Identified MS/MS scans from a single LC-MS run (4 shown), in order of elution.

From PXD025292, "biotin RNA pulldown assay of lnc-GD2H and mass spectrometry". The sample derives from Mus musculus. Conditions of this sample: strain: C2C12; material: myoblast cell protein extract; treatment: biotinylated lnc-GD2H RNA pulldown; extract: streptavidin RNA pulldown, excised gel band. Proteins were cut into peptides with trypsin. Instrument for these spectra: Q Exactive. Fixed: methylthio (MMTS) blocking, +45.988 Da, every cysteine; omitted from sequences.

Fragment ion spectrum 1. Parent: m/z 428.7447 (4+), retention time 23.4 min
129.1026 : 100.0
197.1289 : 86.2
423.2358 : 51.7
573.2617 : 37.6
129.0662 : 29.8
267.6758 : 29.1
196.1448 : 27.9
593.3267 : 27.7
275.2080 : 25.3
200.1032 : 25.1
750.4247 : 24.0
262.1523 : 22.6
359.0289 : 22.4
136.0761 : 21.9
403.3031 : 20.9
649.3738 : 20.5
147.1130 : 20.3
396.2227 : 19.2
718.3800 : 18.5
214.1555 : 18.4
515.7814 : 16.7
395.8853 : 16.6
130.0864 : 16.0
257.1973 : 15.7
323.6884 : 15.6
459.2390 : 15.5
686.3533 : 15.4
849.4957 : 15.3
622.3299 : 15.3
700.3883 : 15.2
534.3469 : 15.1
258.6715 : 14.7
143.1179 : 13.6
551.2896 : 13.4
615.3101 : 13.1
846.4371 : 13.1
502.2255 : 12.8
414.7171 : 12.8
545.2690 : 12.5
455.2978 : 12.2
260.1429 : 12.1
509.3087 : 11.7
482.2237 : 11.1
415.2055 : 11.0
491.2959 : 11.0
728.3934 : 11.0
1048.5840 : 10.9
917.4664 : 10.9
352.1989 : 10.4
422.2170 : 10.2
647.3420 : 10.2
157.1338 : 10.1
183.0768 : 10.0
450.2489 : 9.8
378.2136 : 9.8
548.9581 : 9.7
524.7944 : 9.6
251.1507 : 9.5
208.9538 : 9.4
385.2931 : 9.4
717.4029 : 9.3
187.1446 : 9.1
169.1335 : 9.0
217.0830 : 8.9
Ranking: {"QIATLHAQVTDMKKK": "confident, 98%"}
Molecular formula: C74H130N22O22S
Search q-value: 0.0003
Protein: Myosin-9 (Myh9, Q8VDD5)
Order not fixed by the main ion series: Q1-A3, T4-L5, A7-Q8
Identified fragments:
mz,ion
129.1026,y1-H2O
130.0864,y1-NH3
147.1130,y1
214.1555,a2
257.1973,y2-H2O
267.6758,y4^2
275.2080,y2
323.6884,b6-H2O^2
352.1989,internal-TLH
385.2931,y3-H2O
395.8853,y10^3
396.2227,b4-H2O
403.3031,y3
423.2358,b8-H2O^2
450.2489,internal-LHAQ
509.3087,b5-H2O
515.7814,y9-H2O^2
524.7944,y9^2
534.3469,y4
593.3267,y10^2
647.3420,b6-NH3
649.3738,y5
700.3883,y12^2
717.4029,b7-H2O
718.3800,b7-NH3
750.4247,y6
846.4371,b8-NH3
849.4957,y7
1048.5840,y9

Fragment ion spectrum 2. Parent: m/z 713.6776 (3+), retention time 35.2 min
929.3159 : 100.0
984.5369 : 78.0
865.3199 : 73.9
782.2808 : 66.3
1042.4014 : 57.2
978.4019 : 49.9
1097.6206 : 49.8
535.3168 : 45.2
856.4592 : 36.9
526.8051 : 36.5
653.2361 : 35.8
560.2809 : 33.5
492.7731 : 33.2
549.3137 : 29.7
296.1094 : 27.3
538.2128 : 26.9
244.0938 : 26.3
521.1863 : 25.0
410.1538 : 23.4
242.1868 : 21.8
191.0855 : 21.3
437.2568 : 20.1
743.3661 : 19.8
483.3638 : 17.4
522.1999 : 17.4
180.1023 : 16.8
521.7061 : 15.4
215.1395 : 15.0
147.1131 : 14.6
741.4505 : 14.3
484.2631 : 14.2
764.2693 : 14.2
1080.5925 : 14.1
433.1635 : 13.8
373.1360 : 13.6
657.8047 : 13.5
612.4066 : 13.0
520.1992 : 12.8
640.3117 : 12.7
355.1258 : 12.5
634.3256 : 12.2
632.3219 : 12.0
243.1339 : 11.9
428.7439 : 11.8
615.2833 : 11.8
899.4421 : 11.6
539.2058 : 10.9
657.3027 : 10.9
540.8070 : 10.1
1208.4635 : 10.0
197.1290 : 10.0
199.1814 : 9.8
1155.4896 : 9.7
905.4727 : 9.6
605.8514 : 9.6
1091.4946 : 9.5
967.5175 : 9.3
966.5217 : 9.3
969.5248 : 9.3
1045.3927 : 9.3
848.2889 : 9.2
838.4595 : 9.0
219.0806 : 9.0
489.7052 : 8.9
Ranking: {"LKKLEEDQIIM(+15.99)EDQNCK": "confident, 99%"}
Molecular formula: C88H151N23O32S3
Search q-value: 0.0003
Protein: Myosin-9 (Myh9, Q8VDD5)
Order not fixed by the main ion series: L1-K2, K3-L4
Identified fragments:
mz,ion
147.1131,y1
215.1395,internal-LE-CO
242.1868,b2
243.1339,internal-LE
244.0938,internal-DQ
296.1094,y2
355.1258,internal-EDQ-H2O
373.1360,internal-EDQ
410.1538,y3
428.7439,b7^2
483.3638,b4
484.2631,b8-NH3^2
489.7052,y8-CH4SO^2
492.7731,b8^2
520.1992,y4-H2O
521.1863,y4-NH3
521.7061,y8^2
538.2128,y4
540.8070,b9-NH3^2
549.3137,b9^2
605.8514,b10^2
612.4066,b5
653.2361,y5
741.4505,b6
764.2693,y6-H2O
782.2808,y6
838.4595,b7-H2O
865.3199,y7-CH4SO
929.3159,y7
966.5217,b8-H2O
967.5175,b8-NH3
978.4019,y8-CH4SO
984.5369,b8
1042.4014,y8
1080.5925,b9-NH3
1097.6206,b9
1155.4896,y9

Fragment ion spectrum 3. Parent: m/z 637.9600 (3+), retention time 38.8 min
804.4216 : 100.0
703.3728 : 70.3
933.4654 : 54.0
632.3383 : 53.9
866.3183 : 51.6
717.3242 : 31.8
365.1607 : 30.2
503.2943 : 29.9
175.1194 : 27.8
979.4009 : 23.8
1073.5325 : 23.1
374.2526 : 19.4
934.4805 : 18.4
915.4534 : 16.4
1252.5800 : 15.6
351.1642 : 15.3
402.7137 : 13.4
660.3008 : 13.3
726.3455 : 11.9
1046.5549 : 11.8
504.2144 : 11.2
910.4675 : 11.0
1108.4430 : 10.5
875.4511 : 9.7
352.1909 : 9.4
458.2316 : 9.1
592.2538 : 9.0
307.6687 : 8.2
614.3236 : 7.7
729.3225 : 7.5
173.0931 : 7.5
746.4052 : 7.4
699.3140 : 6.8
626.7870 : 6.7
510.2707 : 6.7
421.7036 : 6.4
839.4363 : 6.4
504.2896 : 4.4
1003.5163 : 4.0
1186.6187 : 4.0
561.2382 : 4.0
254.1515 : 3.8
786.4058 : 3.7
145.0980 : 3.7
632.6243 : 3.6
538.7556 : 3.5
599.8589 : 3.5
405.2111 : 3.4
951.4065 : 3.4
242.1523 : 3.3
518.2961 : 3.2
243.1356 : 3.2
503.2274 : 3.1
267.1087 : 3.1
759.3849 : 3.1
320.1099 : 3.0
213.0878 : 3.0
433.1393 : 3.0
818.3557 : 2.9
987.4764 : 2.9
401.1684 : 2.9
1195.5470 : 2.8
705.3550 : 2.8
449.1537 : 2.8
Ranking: {"KMEDGVGCLETAEEAKR": "confident, 99%"}
Molecular formula: C76H130N22O29S3
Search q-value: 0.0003
Protein: Myosin-9 (Myh9, Q8VDD5)
Order not fixed by the main ion series: K1-D4, A15-K16
Identified fragments:
mz,ion
145.0980,internal-TA-CO
173.0931,internal-TA
175.1194,y1
243.1356,internal-LE
307.6687,y5-H2O^2
320.1099,internal-GCL
352.1909,y6^2
374.2526,y3
401.1684,internal-EDGV
402.7137,y7^2
433.1393,internal-MEDG
449.1537,internal-GCLE
458.2316,y8-H2O^2
503.2943,y4
504.2144,b4
561.2382,b5
614.3236,y5-H2O
626.7870,y11^2
632.3383,y5
660.3008,b6
699.3140,b7-H2O
703.3728,y6
717.3242,b7
786.4058,y7-H2O
804.4216,y7
818.3557,y15-NH3^2
866.3183,b8
915.4534,y8-H2O
933.4654,y8
951.4065,a9
979.4009,b9
1046.5549,y9
1108.4430,b10
1195.5470,y10
1252.5800,y11

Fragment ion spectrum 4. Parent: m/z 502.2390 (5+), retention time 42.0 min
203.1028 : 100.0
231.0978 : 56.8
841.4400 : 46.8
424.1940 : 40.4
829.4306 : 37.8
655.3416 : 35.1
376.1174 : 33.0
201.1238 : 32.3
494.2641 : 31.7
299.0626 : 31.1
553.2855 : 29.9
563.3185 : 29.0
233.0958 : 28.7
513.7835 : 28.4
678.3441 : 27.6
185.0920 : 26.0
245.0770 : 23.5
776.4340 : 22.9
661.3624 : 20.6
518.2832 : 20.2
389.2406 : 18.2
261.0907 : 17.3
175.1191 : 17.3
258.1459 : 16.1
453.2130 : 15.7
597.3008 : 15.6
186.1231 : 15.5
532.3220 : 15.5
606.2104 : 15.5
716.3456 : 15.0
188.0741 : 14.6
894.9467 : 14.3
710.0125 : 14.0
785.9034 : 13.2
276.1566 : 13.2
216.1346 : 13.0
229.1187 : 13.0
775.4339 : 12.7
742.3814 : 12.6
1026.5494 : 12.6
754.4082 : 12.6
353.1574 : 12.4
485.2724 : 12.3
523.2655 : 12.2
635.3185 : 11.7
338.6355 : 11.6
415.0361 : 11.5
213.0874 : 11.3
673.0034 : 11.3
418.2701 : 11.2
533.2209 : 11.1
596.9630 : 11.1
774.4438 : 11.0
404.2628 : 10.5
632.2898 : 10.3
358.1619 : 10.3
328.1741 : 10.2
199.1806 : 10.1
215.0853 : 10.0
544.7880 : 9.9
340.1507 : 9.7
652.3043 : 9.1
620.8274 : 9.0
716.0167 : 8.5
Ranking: {"TEMEDLMSSKDDVGKSVHELEK": "confident, 99%"}
Molecular formula: C103H171N27O41S2
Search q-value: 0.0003
Protein: Myosin-9 (Myh9, Q8VDD5)
Order not fixed by the main ion series: T1-E2, S9-K10, E21-K22
Identified fragments:
mz,ion
186.1231,internal-GK
201.1238,internal-DL-CO
203.1028,a2
213.0874,b2-H2O
216.1346,internal-SK
229.1187,internal-DL
231.0978,b2
233.0958,internal-EM-CO
245.0770,internal-ED
258.1459,y2-H2O
261.0907,internal-EM
276.1566,y2
328.1741,y5^2
340.1507,internal-EDL-H2O
358.1619,internal-EDL
376.1174,internal-MED
389.2406,y3
453.2130,internal-SVHE
485.2724,y8^2
513.7835,y9^2
518.2832,y4
553.2855,y15^3
563.3185,y10^2
596.9630,y16^3
597.3008,y16^3 isotope
606.2104,b5
620.8274,y11^2
655.3416,y5
673.0034,y18^3
678.3441,y12^2
716.0167,y19^3
716.3456,y19^3 isotope
754.4082,y6
785.9034,y14^2
829.4306,y15^2
841.4400,y7
894.9467,y16^2
1026.5494,y9